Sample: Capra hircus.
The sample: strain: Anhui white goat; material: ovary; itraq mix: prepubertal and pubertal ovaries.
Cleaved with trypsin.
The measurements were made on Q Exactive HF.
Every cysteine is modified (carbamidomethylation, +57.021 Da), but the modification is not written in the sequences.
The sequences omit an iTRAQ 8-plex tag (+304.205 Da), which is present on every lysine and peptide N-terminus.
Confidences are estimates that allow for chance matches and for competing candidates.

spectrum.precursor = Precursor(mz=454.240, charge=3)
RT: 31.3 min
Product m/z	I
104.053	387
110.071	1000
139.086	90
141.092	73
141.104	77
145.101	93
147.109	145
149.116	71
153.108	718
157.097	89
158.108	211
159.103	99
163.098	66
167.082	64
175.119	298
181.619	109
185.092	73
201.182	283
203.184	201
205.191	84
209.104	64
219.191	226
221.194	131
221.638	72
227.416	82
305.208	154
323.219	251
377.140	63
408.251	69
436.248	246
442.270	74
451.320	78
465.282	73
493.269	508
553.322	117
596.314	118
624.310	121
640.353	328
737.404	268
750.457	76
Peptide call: MGMPSGLAHR
Match confidence: 0.99
Theoretical neutral mass: 1359.7058 Da; Bonds covered: 6 of 9; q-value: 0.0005; Neutral mass: 1359.698 Da; Residues the ladder does not order: G6-H9
Interpreted peaks: 104.05 = Imm-M; 110.07 = Imm-H; 157.10 = int(PS-CO); 167.08 = int(PS-H2O); 175.12 = y1; 185.09 = int(PS); 209.10 = int(AH); 408.25 = a1; 436.25 = b1; 465.28 = a2; 493.27 = b2; 553.32 = y5; 596.31 = a3; 624.31 = b3; 640.35 = y6; 737.40 = y7